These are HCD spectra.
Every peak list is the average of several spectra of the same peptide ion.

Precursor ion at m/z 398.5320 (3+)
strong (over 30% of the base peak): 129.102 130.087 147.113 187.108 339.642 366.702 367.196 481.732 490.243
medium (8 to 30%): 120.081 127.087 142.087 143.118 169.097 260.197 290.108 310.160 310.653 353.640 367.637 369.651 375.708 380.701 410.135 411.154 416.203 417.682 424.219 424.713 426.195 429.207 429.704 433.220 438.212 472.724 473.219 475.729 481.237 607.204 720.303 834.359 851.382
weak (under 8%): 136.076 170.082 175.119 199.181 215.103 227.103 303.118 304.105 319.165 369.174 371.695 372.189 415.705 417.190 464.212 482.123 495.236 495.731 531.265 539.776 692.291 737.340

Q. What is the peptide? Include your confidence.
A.
1) DVNDLPELLK with a potassium ion in place of a proton (+37.956 Da) (unlocalised) [high, 99%]

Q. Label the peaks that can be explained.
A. 147.113 = y1; 260.197 = y2; 319.165 = y5²⁺; 375.708 = y6²⁺; 433.220 = y7²⁺; 490.243 = y8²⁺; 539.776 = y9²⁺; 215.103 = b2; 129.102 = y1-H2O; 130.087 = y1-NH3; 310.160 = y5-H2O²⁺; 310.653 = y5-NH3²⁺; 366.702 = y6-H2O²⁺; 367.196 = y6-NH3²⁺; 424.219 = y7-H2O²⁺; 424.713 = y7-NH3²⁺; 481.237 = y8-H2O²⁺; 481.732 = y8-NH3²⁺; 531.265 = y9-NH3²⁺; 187.108 = a2

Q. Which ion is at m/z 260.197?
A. The signal at m/z 260.197 is annotated y2: the last 2 residues (LK), charge 1+.

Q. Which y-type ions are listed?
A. y1, y2, y5, y6, y7, y8 and y9.